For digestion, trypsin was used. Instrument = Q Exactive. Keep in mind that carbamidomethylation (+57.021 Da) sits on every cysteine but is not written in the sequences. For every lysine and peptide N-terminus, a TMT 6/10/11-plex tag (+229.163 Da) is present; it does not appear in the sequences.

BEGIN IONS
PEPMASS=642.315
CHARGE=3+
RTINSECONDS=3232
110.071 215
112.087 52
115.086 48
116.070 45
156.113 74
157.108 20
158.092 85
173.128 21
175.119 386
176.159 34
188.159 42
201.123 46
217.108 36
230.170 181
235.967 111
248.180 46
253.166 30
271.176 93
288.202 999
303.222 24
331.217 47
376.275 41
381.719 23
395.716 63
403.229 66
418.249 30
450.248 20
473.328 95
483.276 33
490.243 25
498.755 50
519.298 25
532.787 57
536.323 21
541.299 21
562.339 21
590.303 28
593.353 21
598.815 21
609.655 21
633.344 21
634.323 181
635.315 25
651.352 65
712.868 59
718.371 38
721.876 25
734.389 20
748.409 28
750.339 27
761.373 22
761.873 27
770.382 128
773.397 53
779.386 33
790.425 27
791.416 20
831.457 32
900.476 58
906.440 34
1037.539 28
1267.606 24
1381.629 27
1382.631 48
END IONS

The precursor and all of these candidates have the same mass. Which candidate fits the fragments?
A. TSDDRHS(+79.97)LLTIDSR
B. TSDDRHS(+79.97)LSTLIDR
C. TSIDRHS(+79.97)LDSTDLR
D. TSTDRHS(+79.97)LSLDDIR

D: TSTDRHS(+79.97)LSLDDIR.

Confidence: secure
Assignments: [(110.071, "imm(H)"), (112.087, "imm(R-NH3)"), (157.108, "y1-H2O"), (158.092, "y1-NH3"), (173.128, "int LS-CO"), (175.119, "y1"), (201.123, "int LS"), (230.170, "tag ion"), (271.176, "y2-NH3"), (288.202, "y2"), (303.222, "a1"), (331.217, "b1"), (395.716, "b5 2+"), (403.229, "y3"), (418.249, "b2"), (498.755, "b7-H3PO4 2+"), (519.298, "b3"), (598.815, "b9-H3PO4 2+"), (609.655, "p-H3PO4 3+"), (634.323, "b4"), (712.868, "b11-H3PO4 2+"), (718.371, "y6"), (770.382, "b12-H3PO4 2+"), (773.397, "b5-NH3"), (790.425, "b5"), (831.457, "y7"), (900.476, "y8-H3PO4"), (1037.539, "y9-H3PO4")]